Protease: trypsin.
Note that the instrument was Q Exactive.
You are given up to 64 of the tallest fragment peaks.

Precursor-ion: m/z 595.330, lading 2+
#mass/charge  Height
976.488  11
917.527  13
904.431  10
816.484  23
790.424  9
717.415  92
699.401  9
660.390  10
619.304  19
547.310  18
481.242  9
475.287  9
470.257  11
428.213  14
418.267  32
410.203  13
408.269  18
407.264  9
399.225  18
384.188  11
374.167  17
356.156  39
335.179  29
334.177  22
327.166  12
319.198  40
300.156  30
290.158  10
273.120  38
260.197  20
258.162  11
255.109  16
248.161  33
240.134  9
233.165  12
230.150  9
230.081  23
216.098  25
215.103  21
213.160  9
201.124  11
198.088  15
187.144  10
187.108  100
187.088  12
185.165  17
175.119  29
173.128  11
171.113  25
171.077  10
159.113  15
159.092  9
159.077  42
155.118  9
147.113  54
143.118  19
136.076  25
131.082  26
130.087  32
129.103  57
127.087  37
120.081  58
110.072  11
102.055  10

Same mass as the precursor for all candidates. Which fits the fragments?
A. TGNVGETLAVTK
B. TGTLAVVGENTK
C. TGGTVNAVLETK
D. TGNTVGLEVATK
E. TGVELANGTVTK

Best fit: D

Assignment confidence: 90%
Peak identities: [(147.113, "y1+"), (248.161, "y2+"), (319.198, "y3+"), (418.267, "y4+"), (547.310, "y5+"), (660.390, "y6+"), (717.415, "y7+"), (816.484, "y8+"), (917.527, "y9+"), (159.077, "b2+"), (273.120, "b3+"), (374.167, "b4+"), (129.103, "y1-H2O+"), (130.087, "y1-NH3+"), (230.150, "y2-H2O+"), (699.401, "y7-H2O+"), (255.109, "b3-H2O+"), (356.156, "b4-H2O+"), (131.082, "a2+"), (300.156, "internal GLE"), (399.225, "internal VGLE"), (102.055, "Imm-E")]